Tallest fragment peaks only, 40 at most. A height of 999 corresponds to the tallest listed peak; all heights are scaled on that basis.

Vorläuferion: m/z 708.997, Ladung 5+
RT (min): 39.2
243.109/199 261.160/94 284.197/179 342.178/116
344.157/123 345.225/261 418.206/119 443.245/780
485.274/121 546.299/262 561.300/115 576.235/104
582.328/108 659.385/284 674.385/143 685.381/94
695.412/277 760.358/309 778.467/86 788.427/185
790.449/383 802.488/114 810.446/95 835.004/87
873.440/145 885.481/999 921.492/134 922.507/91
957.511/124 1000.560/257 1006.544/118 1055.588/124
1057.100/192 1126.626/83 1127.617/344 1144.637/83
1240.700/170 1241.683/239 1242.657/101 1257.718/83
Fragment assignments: [(243.11, "internal GGQ"), (284.20, "internal LGI"), (342.18, "internal GGQV"), (344.16, "internal TGGQ"), (345.23, "y3"), (485.27, "internal KLEN"), (561.30, "y5"), (576.24, "b5"), (674.39, "y6"), (760.36, "b7"), (778.47, "y14^2+"), (802.49, "y7"), (835.00, "y15^2+"), (873.44, "b8"), (1000.56, "y18^2+"), (1057.10, "y19^2+"), (1126.63, "y10-18"), (1127.62, "y10-17"), (1144.64, "y10"), (1240.70, "y11-17"), (1257.72, "y11")]
Top hit: AM[Oxidation]LEDIAILTGGQVISEDLGIKLENVKLTDLGR (90%)
PTMs: oxidation on M2
Molecular formula: C154H266N40O52S
Calculated mass: 3539.9121 Da
Share of listed intensity explained: 42%
Protein: Chaperonin GroEL (groEL, A0A0K2G9S5)
Location: 286-318
Organism: Nitrospira moscoviensis
Observed mass: 3539.949 Da
Residues the ladder does not order: A1-D5, I6-A7, L9-V14, S16-D18, G20-K22, E24-V26, T29-D30, L31-R33

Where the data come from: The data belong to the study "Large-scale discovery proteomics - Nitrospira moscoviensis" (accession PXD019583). The origin of the sample is Nitrospira moscoviensis. Recorded for this sample: strain: M-1; genome: NZ_CP011801.1; material: cells; medium: NOB mineral salts medium with nitrite; setting: membrane bioreactor, steady state; extract: membrane protein fraction (DDM solubilised). Peptides were generated by digestion with trypsin. Data were collected on Q Exactive.